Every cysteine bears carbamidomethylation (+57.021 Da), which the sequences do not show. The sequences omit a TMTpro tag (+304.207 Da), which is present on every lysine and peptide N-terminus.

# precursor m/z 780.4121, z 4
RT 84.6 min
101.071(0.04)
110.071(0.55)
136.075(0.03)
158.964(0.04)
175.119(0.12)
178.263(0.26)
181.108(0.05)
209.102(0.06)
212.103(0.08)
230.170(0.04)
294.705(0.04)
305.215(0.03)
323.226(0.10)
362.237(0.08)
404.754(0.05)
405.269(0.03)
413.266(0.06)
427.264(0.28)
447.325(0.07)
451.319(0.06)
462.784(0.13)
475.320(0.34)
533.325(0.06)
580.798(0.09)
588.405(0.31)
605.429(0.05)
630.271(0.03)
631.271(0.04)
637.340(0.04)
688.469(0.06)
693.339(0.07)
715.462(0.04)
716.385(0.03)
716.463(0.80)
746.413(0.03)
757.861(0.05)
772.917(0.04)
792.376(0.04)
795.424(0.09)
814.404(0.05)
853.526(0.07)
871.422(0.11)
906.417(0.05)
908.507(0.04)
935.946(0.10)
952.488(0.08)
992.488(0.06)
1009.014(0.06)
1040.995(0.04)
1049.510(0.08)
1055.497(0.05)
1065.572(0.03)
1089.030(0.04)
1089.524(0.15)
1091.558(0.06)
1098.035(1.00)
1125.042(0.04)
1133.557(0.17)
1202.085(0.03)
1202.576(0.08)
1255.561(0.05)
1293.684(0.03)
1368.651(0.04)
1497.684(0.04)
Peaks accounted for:
* 175.119 = y1
* 693.339 = y10^2
* 757.861 = y11^2
* 814.404 = y12^2
* 871.422 = y13^2
* 935.946 = y14^2
* 992.488 = y15^2
* 1049.510 = y16^2
* 1098.035 = y17^2
* 1133.557 = y18^2
* 1202.085 = y19^2
* 362.237 = b1
* 475.320 = b2
* 588.405 = b3
* 716.463 = b4
* 853.526 = b5
* 427.264 = b5^2
* 462.784 = b6^2
* 746.413 = b11^2
* 792.376 = y6-17
* 906.417 = y7-17
* 1255.561 = y9-17
* 1368.651 = y10-17
* 1497.684 = y11-17
* 1040.995 = y16-17^2
* 1089.030 = y17-18^2
* 1089.524 = y17-17^2
* 1125.042 = y18-17^2
* 447.325 = a2
* 688.469 = a4
* 181.108 = HA-28 internal
* 209.102 = HA internal
* 212.103 = PN internal
* 101.071 = imm(Q)
* 110.071 = imm(H)
* 136.075 = imm(Y)
* 305.215 = intact tag
* 1202.576 = y19^2 iso1
Leading candidate: GIIQHAPNLENIELYWNSYNNRR
Certainty: firm, 99%
PTMs: only the fixed ones | Molecular formula: C133[13C]7H213N39[15N]2O40 | Calculated monoisotopic mass: 3117.6069 Da | Precursor mass error: +4.0 ppm | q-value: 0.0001 | Source protein: Protein NDRG2 (Ndrg2, Q9QYG0)

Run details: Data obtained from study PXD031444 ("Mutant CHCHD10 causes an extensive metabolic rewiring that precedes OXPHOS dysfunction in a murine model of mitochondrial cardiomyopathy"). Material from Mus musculus was analysed. The sample: material: heart. Digest: trypsin. Fragmentation was carried out by HCD, with Orbitrap Fusion Lumos as the instrument.